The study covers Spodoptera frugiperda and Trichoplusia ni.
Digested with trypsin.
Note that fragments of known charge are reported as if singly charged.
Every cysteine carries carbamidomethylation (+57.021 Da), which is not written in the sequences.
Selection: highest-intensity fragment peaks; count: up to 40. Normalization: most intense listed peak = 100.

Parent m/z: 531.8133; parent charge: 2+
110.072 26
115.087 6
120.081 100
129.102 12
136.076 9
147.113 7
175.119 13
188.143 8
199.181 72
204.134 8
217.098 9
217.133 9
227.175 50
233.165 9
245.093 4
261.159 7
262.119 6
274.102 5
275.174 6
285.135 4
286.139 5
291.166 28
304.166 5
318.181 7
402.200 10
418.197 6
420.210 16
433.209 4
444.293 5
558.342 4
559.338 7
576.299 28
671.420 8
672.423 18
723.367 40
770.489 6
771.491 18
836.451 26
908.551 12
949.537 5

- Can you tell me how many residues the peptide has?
  The peptide is 10 residues long.

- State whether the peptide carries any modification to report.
  No, none to report.

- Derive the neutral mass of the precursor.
  Using (m/z − 1.00728) × 2, the mass is 1061.612 Da.

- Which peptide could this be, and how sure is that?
  ILIFGVESGK
Est. probability: 99%
Also possible: none in contention

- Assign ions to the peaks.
  * 147.113 = y1
* 204.134 = y2
* 291.166 = y3
* 420.210 = y4
* 576.299 = y6
* 723.367 = y7
* 836.451 = y8
* 949.537 = y9
* 227.175 = b2
* 129.102 = y1-H2O
* 402.200 = y4-H2O
* 199.181 = a2
* 233.165 = int IF-CO
* 261.159 = int IF
* 274.102 = int ESG
* 286.139 = int GVE
* 304.166 = int FGV
* 318.181 = int IFG
* 433.209 = int FGVE
* 120.081 = F immonium

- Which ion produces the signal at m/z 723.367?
  m/z 723.367 represents y7, namely the last 7 residues (FGVESGK), charge 1+.

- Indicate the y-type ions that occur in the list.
  y1, y2, y3, y4, y6, y7, y8 and y9.

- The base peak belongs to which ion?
  The m/z 120.081 peak is F immonium, meaning the immonium ion of phenylalanine.